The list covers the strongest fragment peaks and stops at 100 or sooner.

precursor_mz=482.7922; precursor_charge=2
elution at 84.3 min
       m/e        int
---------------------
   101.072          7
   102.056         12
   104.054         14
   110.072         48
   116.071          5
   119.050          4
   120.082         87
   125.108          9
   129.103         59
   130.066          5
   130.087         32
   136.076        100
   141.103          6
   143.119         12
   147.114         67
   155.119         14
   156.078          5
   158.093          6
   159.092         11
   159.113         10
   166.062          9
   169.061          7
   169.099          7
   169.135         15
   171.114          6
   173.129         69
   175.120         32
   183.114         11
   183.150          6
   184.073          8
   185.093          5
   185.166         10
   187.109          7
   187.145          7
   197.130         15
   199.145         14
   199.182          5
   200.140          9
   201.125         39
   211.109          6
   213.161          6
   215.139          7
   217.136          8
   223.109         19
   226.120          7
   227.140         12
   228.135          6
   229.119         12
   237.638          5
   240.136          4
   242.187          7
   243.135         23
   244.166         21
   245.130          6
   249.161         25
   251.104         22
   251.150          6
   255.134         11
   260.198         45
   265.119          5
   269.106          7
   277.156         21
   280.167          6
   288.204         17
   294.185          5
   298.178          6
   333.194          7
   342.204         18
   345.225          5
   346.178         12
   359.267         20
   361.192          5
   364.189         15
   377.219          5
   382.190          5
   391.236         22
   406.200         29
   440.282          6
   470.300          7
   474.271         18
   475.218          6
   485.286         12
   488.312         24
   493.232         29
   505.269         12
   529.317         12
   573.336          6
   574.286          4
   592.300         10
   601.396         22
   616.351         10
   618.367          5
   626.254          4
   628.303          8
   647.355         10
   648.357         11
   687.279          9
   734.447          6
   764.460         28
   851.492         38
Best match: LSYIEVLK - high
Modified residues: none; Molecular formula: C46H77N9O13; Share of listed intensity explained: 45%; Bond coverage: 7 of 7; Protein: Smi1p (SMI1, A0A1D8PE53); Position in protein: 359-366; Stretches of unproven order: none
Annotation:
- 147.11: y1+
- 260.20: y2+
- 359.27: y3+
- 488.31: y4+
- 601.40: y5+
- 764.46: y6+
- 851.49: y7+
- 201.13: b2+
- 364.19: b3+
- 129.10: y1-H2O+
- 130.09: y1-NH3+
- 242.19: y2-H2O+
- 470.30: y4-H2O+
- 183.11: b2-H2O+
- 346.18: b3-H2O+
- 173.13: a2+
- 342.20: int. IEV
- 406.20: int. YIE
- 493.23: int. SYIE
- 505.27: int. YIEV
- 102.06: imm(E)
- 136.08: imm(Y)

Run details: The sample was taken from Candida albicans. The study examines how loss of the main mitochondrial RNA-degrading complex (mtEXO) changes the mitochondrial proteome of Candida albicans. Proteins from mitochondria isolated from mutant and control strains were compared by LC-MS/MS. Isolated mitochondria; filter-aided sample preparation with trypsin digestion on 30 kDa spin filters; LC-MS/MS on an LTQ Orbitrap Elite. Sample details: material: isolated mitochondria; extract: FASP trypsin digest. The digestion used trypsin. Measured on LTQ Orbitrap Elite (HCD).